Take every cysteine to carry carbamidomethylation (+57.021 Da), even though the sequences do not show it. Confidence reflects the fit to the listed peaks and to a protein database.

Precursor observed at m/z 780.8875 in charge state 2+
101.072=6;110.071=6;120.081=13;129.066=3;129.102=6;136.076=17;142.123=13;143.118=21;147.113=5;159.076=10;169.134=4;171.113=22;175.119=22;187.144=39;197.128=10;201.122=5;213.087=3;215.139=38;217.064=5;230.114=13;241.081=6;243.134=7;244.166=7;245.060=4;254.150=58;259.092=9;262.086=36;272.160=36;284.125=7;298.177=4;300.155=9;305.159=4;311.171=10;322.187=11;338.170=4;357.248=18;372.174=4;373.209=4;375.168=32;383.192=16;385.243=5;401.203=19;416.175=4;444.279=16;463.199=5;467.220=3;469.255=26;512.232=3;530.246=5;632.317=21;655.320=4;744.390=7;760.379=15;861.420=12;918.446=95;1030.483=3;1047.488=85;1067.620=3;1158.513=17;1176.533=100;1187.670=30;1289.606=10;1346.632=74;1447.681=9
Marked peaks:
175.119	y1 +R
322.187	y2 +F
469.255	y3 +F
632.317	y4 +Y
760.379	y5 +Q
861.420	y6 +T
918.446	y7 +G
1047.488	y8 +E
1176.533	y9 +E
1289.606	y10 +L
1346.632	y11 +G
1447.681	y12 +T
215.139	b2 +IT
272.160	b3 +G
385.243	b4 +L
305.159	y2-NH3
1158.513	y9-H2O
197.128	b2-H2O
254.150	b3-H2O
187.144	a2
244.166	a3
357.248	a4
143.118	int. GL-CO
159.076	int. TG
171.113	int. GL
230.114	int. TQ
241.081	int. EE-H2O
243.134	int. LE
259.092	int. EE
300.155	int. GLE
372.174	int. LEE
401.203	int. TGLE
416.175	int. EGTQ
101.072	Imm-Q
120.081	Imm-F
136.076	Imm-Y
ID: ITGLEEGTQYFFR, 99%
Modifications: none | Calculated mass: 1559.7620 Da | Protein: Titin isoform X1 (ttn.2, A0AC58GHF7) | Taxon: Danio rerio | Observed mass: 1559.760 Da | Residues whose order the peaks leave open: none

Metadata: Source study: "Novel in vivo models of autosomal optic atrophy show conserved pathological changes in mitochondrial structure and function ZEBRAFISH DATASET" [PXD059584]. Taxon: Danio rerio. Conditions of this sample: material: larval heads. The sample was digested using trypsin. Instrument: Q Exactive. Charge deconvolution was applied to those fragments whose charge was readable.